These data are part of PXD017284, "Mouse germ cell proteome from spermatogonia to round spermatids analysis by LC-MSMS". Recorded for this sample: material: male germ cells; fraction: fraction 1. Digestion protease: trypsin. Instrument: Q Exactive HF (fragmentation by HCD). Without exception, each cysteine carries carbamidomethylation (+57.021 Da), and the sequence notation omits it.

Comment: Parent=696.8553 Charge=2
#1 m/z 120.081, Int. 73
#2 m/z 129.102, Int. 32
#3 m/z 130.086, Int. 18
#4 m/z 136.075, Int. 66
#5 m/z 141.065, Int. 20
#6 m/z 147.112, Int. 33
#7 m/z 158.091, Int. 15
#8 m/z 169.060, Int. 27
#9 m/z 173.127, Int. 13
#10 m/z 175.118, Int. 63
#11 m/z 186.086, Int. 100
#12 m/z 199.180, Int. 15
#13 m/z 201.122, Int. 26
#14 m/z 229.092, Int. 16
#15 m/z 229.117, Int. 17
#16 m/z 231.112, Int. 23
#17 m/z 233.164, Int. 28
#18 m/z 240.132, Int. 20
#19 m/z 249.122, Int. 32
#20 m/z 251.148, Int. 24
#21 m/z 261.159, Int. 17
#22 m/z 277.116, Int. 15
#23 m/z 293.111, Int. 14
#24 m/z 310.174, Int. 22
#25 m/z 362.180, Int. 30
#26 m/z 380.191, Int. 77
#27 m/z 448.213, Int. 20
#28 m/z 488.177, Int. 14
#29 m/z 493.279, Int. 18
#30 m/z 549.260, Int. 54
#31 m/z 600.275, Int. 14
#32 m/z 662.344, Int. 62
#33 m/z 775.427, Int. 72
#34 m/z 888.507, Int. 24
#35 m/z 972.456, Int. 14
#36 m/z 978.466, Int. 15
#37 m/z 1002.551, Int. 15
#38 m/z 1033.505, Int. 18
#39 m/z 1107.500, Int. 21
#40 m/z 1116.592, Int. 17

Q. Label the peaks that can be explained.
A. 175.118: y1, 448.213: y4, 549.260: y5, 662.344: y6, 775.427: y7, 888.507: y8, 1002.551: y9, 1116.592: y10, 277.116: b2, 158.091: y1-NH3, 488.177: b4-NH3, 600.275: b5-H2O, 249.122: a2, 229.092: NN internal, 120.081: immonium F

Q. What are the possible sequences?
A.
1. EFNNLLITGTDR	high, 99%

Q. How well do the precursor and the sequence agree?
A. The error is -6.1 ppm relative to the theoretical m/z of 696.8595.

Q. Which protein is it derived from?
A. Liprin-alpha 1 (Ppfia1, B8QI33), residues 1178 to 1189.